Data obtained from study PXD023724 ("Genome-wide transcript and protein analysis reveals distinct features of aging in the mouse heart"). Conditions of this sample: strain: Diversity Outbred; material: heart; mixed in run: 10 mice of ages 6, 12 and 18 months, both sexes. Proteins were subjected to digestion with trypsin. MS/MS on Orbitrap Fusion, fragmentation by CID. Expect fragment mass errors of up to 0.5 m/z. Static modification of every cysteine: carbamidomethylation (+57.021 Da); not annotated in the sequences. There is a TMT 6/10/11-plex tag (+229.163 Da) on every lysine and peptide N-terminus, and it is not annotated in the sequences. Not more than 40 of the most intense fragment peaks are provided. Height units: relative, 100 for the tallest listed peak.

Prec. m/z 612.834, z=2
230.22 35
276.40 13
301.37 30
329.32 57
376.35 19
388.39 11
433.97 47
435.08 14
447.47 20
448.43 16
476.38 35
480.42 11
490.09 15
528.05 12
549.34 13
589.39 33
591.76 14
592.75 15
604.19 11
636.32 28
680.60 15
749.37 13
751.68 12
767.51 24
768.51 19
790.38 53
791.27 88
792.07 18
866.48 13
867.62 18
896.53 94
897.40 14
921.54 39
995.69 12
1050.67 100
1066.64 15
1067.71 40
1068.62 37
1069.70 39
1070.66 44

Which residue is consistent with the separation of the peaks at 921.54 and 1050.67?
Observed difference: 129.13. Matching residue: glutamate (E). Residue mass: 129.04.

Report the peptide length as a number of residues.
A total of 8 residues.

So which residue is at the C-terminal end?
Arginine, i.e. R.

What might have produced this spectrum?
VFLSNMER
Certainty: very strong, 99%

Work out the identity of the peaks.
a1 = 301.37; b1 = 329.32; b2 = 476.38; y4 = 549.34; b3 = 589.39; p-H2O++ = 604.19; y5 = 636.32; y6 = 749.37; b5 = 790.38; y7 = 896.53; y7 isotope = 897.40; b6 = 921.54; b7 = 1050.67

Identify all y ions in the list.
y4, y5, y6 and y7.

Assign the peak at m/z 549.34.
The signal at m/z 549.34 corresponds to y4, namely the last 4 residues (NMER), charge 1+.

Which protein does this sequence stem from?
Inositol monophosphatase 2 (Impa2, Q91UZ5), residues 187 to 194.